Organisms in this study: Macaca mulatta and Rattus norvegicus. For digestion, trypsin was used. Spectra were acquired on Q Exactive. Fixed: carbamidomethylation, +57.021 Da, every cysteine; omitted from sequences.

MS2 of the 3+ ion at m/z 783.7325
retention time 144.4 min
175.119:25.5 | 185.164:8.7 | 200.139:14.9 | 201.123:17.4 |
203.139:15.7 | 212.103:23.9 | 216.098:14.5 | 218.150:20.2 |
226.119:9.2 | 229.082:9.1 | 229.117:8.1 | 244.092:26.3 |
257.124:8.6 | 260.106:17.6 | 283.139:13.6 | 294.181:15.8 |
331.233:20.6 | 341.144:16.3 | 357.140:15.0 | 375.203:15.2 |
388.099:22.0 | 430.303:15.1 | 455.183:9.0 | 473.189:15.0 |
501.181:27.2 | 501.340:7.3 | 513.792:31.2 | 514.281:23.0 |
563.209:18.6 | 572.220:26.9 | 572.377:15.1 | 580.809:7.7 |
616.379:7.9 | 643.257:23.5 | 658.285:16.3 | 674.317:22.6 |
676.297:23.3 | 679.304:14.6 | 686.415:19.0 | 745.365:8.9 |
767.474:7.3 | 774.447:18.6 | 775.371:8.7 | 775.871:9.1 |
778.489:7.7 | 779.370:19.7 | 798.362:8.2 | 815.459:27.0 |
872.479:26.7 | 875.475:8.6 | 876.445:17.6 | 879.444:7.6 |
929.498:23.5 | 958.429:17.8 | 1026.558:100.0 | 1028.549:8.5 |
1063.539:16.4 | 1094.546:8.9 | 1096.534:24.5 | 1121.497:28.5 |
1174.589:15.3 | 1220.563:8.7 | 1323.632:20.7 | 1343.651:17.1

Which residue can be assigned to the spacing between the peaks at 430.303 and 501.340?
A difference of 71.037 is observed; it matches alanine (A), residue mass 71.037.

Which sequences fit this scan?
1. IKNLFMQMGMEPNENAAVIAK - 99%

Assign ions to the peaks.
218.150 -> y2; 331.233 -> y3; 430.303 -> y4; 501.340 -> y5; 572.377 -> y6; 686.415 -> y7; 815.459 -> y8; 929.498 -> y9; 1026.558 -> y10; 513.792 -> y10²⁺; 1343.651 -> y13; 616.379 -> b5; 875.475 -> b7; 1063.539 -> b9; 1323.632 -> b11; 200.139 -> y2-H2O; 201.123 -> y2-NH3; 257.124 -> NAA internal; 341.144 -> EPN internal; 375.203 -> NLF internal

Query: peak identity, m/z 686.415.
It is y7 at m/z 686.415: the last 7 residues (NAAVIAK), charge 1+.

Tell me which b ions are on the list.
b5, b7, b9 and b11.

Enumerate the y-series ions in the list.
y2, y3, y4, y5, y6, y7, y8, y9, y10 and y13.